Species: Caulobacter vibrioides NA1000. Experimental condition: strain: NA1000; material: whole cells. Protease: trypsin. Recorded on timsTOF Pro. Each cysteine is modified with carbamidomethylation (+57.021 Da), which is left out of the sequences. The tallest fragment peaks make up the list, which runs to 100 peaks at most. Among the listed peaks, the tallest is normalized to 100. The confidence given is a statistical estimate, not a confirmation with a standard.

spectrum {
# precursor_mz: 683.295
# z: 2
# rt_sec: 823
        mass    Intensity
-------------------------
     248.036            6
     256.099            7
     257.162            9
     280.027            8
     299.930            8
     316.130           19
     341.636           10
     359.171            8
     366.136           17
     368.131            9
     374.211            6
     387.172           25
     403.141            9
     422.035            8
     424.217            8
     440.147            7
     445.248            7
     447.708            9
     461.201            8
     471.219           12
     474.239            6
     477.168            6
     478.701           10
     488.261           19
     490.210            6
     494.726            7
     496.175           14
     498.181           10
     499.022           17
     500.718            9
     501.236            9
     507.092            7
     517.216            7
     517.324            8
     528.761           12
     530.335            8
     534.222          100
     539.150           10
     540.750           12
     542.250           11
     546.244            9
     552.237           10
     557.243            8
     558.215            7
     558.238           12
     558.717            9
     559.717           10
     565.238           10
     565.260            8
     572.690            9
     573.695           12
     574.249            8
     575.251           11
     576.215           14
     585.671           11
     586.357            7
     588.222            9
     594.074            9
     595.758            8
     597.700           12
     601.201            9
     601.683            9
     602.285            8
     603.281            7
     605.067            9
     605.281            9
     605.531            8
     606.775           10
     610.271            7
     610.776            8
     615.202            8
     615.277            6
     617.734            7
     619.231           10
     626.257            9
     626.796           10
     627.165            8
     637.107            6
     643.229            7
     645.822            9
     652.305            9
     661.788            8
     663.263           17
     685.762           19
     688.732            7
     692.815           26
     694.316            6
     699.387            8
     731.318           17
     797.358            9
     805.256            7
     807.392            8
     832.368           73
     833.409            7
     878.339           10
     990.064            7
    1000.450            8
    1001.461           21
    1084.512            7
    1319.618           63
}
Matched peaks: 366.136 -> y3; 534.222 -> y5; 663.263 -> y6; 257.162 -> b3; 602.285 -> b6; 832.368 -> b8; 1000.450 -> b10; 574.249 -> b11++; 610.271 -> y11-H2O++; 565.238 -> b11-H2O++; 316.130 -> PAM(+15.99) internal; 387.172 -> PAM(+15.99)A internal; 610.776 -> y11-H2O++ iso1
Putative peptide: AGKTDETEPAM(+15.99)AE
Probability correct: 99%
Close rivals: -
Elemental formula: C54H88N14O25S
Theoretical neutral mass: 1364.5766 Da
Explained intensity: 26%
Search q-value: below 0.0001
Source protein: ATP-dependent clp protease ATP-binding subunit ClpA (clpA, A0A0H3C9D6)
Position in protein: 764-776
Organism: Caulobacter vibrioides
Neutral mass: 1364.575 Da
Order taken from the database: A1-K3, T4-E6, P9-A10, A12-E13